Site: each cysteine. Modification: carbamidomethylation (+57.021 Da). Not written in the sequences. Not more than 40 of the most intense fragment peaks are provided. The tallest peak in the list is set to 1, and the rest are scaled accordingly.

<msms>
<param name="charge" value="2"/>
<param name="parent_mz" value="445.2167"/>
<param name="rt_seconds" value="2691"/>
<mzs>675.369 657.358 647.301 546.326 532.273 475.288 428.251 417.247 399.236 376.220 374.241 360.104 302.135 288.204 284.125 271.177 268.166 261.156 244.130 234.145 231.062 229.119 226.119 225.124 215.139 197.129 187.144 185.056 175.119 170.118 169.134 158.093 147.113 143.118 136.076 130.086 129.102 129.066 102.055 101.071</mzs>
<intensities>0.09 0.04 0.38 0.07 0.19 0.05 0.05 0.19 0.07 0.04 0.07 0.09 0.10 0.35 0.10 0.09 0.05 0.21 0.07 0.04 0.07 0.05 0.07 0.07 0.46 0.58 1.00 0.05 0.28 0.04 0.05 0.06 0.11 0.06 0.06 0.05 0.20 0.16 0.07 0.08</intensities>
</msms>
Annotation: 175.119: y1, 288.204: y2, 417.247: y3, 532.273: y4, 647.301: y5, 158.093: y1-NH3, 271.177: y2-NH3, 399.236: y3-H2O, 225.124: b2-H2O, 102.055: a1, 215.139: a2, 360.104: internal-DDE
Peptide: EIDDEIR, 99%
Elemental formula: C36H60N10O16; Calculated monoisotopic mass: 888.4189 Da; Intensity explained: 39%; Bonds covered: 5 of 6; Source protein: ATP-dependent zinc metalloprotease FtsH (hflB, D5RDE4); Location: 659-665

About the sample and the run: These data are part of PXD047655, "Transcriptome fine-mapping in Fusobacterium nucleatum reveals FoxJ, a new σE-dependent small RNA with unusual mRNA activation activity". The specimen is from Fusobacterium nucleatum subsp. nucleatum ATCC 23726. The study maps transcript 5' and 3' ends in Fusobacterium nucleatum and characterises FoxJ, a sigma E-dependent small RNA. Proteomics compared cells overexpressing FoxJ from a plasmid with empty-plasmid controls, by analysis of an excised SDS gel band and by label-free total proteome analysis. Sample details: strain: ATCC 23726; material: cells; genome: NZ_CP028109.1. The protease here was trypsin. Instrument: Orbitrap Fusion, HCD.